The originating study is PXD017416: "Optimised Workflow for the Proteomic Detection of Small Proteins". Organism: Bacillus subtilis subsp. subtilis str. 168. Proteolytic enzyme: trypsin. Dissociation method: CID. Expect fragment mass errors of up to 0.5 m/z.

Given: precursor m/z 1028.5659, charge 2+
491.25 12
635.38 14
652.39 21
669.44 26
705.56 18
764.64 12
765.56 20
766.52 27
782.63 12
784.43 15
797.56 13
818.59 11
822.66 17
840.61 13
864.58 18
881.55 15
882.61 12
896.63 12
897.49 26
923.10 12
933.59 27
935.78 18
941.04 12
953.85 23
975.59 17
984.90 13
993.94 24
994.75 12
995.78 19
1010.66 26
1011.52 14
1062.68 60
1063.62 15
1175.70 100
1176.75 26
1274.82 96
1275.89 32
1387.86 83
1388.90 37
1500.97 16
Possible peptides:
  VIDNNIIVLEDLTLD(cam)TAK (confidence 65%)
  anything else (confidence 35%)
Measured neutral mass: 2055.117 Da
Identified fragments:
491.25 12 y4
635.38 14 ?
652.39 21 b6-NH3
669.44 26 b6
705.56 18 y6
764.64 12 b7-H2O
765.56 20 b7-NH3
766.52 27 ?
782.63 12 b7
784.43 15 ?
797.56 13 ?
818.59 11 y7
822.66 17 ?
840.61 13 ?
864.58 18 b8-NH3
881.55 15 b8
882.61 12 ?
896.63 12 ?
897.49 26 ?
923.10 12 ?
933.59 27 y8
935.78 18 ?
941.04 12 ?
953.85 23 ?
975.59 17 ?
984.90 13 ?
993.94 24 ?
994.75 12 ?
995.78 19 ?
1010.66 26 ?
1011.52 14 ?
1062.68 60 y9
1063.62 15 y9 M+1
1175.70 100 y10
1176.75 26 y10 M+1
1274.82 96 y11
1275.89 32 y11 M+1
1387.86 83 y12
1388.90 37 y12 M+1
1500.97 16 y13